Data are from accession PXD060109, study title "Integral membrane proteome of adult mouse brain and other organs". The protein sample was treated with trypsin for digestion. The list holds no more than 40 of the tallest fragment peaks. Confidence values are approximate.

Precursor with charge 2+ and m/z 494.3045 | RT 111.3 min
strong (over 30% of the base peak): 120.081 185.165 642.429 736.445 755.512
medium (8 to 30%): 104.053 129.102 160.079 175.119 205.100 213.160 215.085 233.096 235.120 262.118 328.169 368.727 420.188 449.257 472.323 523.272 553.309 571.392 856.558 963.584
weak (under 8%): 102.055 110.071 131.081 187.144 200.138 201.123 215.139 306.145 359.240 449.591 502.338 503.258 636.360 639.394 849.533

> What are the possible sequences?
1. MTLAVLALR | 99%

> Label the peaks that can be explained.
175.119: y1 +R, 359.240: y3 +AL, 472.323: y4 +L, 571.392: y5 +V, 642.429: y6 +A, 755.512: y7 +L, 856.558: y8 +T, 233.096: b2 +MT, 215.085: b2-H2O, 328.169: b3-H2O, 205.100: a2, 104.053: Imm-M
Further peaks fit a co-eluting peptide: VISAFNIPHITIR (3+, m/z 494.29): 213.160: b2, 502.338: y4, 639.394: y5, 736.445: y6, 849.533: y7